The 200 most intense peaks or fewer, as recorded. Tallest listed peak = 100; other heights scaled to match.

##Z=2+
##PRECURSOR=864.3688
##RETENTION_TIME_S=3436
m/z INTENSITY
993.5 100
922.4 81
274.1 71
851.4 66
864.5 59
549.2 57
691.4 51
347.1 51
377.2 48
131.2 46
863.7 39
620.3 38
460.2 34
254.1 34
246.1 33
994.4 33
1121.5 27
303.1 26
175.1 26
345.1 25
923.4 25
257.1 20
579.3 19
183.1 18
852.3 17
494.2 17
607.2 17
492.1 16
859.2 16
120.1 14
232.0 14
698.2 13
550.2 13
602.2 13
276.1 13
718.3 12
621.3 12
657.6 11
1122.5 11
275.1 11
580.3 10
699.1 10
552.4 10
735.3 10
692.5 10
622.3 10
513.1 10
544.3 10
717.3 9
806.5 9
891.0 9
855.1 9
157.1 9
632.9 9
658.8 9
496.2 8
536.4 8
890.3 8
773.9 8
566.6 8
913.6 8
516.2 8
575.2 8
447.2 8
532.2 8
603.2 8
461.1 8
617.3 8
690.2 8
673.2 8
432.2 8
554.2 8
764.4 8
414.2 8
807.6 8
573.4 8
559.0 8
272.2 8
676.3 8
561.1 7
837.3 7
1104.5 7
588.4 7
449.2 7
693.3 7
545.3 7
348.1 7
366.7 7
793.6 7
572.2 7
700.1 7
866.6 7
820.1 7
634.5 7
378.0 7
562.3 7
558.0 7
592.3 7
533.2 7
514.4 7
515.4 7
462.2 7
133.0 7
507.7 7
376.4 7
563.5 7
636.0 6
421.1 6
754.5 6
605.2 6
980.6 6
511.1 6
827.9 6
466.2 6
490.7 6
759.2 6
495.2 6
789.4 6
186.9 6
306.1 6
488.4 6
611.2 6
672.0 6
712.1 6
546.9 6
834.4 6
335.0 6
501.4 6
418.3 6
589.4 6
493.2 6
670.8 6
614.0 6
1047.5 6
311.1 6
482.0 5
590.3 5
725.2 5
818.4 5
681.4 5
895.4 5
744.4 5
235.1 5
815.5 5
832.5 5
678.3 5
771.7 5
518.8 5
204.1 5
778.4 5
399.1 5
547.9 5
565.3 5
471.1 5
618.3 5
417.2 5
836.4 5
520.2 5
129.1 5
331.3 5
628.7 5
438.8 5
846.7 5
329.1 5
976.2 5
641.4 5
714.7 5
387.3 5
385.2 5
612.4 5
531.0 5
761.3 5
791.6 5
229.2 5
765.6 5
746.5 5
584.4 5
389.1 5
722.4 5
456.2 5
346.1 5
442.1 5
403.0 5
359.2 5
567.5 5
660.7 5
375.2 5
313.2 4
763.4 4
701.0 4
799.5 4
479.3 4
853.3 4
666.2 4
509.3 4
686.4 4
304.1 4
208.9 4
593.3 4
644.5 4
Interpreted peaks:
175.1: y1
377.2: y3
492.1: y4
549.2: y5
620.3: y6
691.4: y7
851.4: y8
922.4: y9
993.5: y10
1121.5: y11
274.1: b2
345.1: b3
460.2: b4
607.2: b5
735.3: b6
157.1: y1-18
532.2: y5-17
834.4: y8-17
1104.5: y11-17
717.3: b6-18
718.3: b6-17
789.4: b7-17
432.2: a4
579.3: a5
778.4: a7
246.1: y2 or a2
120.1: imm F
378.0: y3+i
461.1: b4+i
493.2: y4+i
550.2: y5+i
621.3: y6+i
852.3: y8+i
923.4: y9+i
994.4: y10+i
1122.5: y11+i
What it could be: {"LC[+57.0215]ADFQAAC[+57.0215]AAGDMAR": "firm"}
Chemical formula: C69H110N22O24S3; Measured neutral mass: 1726.723 Da

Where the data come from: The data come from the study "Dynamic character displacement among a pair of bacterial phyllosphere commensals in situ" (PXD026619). Organisms in this study: Rhizobium sp. Leaf68 and Sphingomonas sp. Leaf257. Digestion protease: trypsin. Spectra were recorded on Orbitrap Fusion using HCD fragmentation. Fragments were measured at unit resolution, so match them within 0.5 m/z.